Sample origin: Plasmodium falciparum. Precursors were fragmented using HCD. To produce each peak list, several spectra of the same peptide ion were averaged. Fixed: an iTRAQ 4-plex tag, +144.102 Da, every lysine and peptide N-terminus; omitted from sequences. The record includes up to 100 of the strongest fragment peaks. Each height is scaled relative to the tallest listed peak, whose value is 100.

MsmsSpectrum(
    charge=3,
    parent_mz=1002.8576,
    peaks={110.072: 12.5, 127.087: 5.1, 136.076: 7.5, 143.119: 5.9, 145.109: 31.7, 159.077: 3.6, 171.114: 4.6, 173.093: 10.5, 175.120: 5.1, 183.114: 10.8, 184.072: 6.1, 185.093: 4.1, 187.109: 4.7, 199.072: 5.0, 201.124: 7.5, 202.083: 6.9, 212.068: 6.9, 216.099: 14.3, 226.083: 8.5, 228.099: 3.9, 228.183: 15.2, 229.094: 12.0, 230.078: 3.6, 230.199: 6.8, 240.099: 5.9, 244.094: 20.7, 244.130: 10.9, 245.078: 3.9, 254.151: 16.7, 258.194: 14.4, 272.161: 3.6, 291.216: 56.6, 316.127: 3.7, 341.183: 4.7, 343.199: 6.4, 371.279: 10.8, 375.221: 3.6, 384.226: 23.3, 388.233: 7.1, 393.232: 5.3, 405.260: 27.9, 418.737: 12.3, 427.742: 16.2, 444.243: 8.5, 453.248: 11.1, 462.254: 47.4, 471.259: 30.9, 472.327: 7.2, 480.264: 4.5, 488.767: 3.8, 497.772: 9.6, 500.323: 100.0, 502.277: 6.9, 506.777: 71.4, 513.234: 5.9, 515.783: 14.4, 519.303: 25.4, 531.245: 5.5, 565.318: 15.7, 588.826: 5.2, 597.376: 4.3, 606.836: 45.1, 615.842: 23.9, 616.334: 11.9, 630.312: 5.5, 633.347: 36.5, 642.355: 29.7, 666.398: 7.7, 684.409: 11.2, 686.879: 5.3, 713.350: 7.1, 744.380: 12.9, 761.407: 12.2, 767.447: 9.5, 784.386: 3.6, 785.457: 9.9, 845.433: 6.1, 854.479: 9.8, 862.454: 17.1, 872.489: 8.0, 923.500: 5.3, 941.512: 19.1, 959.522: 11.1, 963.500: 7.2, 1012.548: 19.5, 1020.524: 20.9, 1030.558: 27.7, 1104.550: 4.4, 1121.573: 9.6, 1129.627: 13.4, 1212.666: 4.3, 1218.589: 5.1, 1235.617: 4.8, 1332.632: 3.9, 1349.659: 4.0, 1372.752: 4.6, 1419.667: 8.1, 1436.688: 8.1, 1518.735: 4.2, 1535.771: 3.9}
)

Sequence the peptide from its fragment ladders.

Precursor m/z 1002.8576 at 3+ works out to 3005.551 Da neutral mass.

Reading the y ions from the C-terminus, with water plus a proton (19.018) as the start:
y1 291.216: +272.198 = K(+144.10)
y2 405.260: +114.044 = N
y3 519.303: +114.043 = N
y4 633.347: +114.044 = N
y5 761.407: +128.060 = Q
y6 862.454: +101.047 = T
y7 963.500: +101.046 = T
y8 1020.524: +57.024 = G
y9 1121.573: +101.049 = T
y10 1235.617: +114.044 = N
y11 1349.659: +114.042 = N
y12 1436.688: +87.029 = S
y13 1535.771: +99.083 = V
From the last y ion up to MH+: 1470.79 = an unassigned stretch

b series, read from the N-terminus, beginning at a proton (1.007):
b1 258.194: +257.187 = L/I with the terminal +144.10
b2 371.279: +113.085 = L/I
b3 500.323: +129.044 = E
b4 597.376: +97.053 = P
b5 684.409: +87.033 = S
b6 785.457: +101.048 = T
b7 872.489: +87.032 = S
b8 959.522: +87.033 = S
b9 1030.558: +71.036 = A
b10 1129.627: +99.069 = V
b ion 1372.752: +243.125 = a gap (could be R + S, in either order)

Across the two ladders, b 1372.752 to the complement of y 1535.771: 99.04 = V

These singly charged ions give only part of the sequence: LLEPSTSSAV[gap 243.125]VVSNNTGTTQNNNK. L = Leu or Ile.

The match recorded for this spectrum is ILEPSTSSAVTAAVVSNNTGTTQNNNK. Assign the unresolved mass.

TAA accounts for the 243.125 gap (calc. 243.122).
The peptide's calculated mass is 3005.551 Da.

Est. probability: 99%
Fragment ions:
500.323 b3
291.216 y1
633.347 y4
145.109 tag ion
405.260 y2
1030.558 b9
519.303 y3
1020.524 y8
1012.548 b9-18
941.512 b8-18
862.454 y6
254.151 int(AVT-18)
258.194 b1
216.099 int(NT)
1129.627 b10
744.380 y5-17
761.407 y5
229.094 int(NN)
684.409 b5
959.522 b8
244.130 int(TAA)
371.279 b2
183.114 int(VT-18)
173.093 int(TA)
785.457 b6
854.479 b7-18
1121.573 y9
767.447 b6-18
1419.667 y12-17
1436.688 y12
872.489 b7
666.398 b5-18
201.124 int(VT)
963.500 y7
472.327 a3
388.233 y2-17
202.083 int(SN)
502.277 y3-17
230.199 a1
343.199 int(AVTA)
184.072 int(SN-18)
845.433 y6-17
143.119 int(AV-28)
531.245 int(PSTSSA)
1218.589 y10-17
1235.617 y10
187.109 int(VS)
171.114 int(AV)
1372.752 b13
1104.550 y9-17
597.376 b4
1212.666 b11-18
1518.735 y13-17
185.093 int(PS)
1349.659 y11
1332.632 y11-17
1535.771 y13
316.127 int(SNN)
159.077 int(SA)
272.161 int(AVT)